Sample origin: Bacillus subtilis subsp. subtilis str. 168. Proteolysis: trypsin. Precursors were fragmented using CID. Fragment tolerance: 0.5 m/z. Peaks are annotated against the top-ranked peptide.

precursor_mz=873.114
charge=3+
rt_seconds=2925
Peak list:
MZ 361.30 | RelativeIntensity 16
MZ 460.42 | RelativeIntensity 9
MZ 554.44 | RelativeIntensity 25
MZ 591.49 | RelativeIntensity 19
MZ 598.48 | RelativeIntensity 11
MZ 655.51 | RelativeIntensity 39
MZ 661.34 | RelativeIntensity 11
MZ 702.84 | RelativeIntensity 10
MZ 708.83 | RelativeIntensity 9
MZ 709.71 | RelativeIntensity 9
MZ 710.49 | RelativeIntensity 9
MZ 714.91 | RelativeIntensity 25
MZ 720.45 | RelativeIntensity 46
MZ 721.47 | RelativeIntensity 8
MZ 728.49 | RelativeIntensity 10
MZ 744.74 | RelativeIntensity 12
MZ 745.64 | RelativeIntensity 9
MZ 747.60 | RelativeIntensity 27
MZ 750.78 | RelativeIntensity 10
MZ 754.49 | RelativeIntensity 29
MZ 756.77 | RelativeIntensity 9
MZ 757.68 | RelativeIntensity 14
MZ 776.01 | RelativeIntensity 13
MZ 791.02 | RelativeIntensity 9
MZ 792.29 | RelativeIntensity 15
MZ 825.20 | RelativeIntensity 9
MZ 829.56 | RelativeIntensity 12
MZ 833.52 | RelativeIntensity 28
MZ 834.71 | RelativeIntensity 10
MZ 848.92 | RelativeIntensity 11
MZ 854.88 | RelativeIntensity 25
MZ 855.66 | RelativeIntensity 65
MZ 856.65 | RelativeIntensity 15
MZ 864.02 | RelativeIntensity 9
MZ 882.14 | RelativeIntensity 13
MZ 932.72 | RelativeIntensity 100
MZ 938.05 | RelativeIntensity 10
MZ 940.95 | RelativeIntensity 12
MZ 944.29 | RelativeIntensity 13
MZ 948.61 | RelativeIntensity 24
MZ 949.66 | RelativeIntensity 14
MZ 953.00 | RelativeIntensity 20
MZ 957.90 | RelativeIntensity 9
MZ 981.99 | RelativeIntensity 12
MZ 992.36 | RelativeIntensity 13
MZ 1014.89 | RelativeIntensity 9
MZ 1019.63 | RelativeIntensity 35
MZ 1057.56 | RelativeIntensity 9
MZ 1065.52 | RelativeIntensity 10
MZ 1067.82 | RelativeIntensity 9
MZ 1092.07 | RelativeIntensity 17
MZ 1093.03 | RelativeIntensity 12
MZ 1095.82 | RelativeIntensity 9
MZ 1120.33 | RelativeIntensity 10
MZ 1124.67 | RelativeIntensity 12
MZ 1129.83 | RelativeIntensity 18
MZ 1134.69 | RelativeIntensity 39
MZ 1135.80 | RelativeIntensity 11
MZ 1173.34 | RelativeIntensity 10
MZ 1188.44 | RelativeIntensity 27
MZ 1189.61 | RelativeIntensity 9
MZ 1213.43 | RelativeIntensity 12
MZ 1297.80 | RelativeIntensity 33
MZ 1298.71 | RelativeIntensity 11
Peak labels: y3 +SVR (361.30), y4 +V (460.42), y5 +M (591.49), y6 +E (720.45), y7 +I (833.52), y8 +D (948.61), y9 +A (1019.63), y10 +D (1134.69), y11 +Y (1297.80), y13++ +PV (747.60), y14++ +G (776.01), y16++ +PD (882.14), y17++ +T (932.72), y20++ +NIV (1095.82), b6 (655.51), b8 +VT (855.66), b10 +PD (1067.82), b11 +G (1124.67), b15-H2O++ (791.02), b21-H2O++ (1120.33), b23-H2O++ (1213.43), y6 isotope (721.47), y7 isotope (834.71), b8 isotope (856.65), y10 isotope (1135.80), y11 isotope (1298.71)
Peptide: TVKVNIVTPDGPVYDADIEMVSVR, 99%
PTMs: none | Elemental formula: C115H189N29O38S | Calculated monoisotopic mass: 2616.3469 Da | Explained intensity: 55% | Bond coverage: 15 of 23 | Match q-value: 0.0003 | From protein: ATP synthase epsilon chain (atpC, P37812) | Protein's organism: Bacillus subtilis | Order taken from the database: T1-V4, N5-I6, P9-D10, P12-V13, S22-R24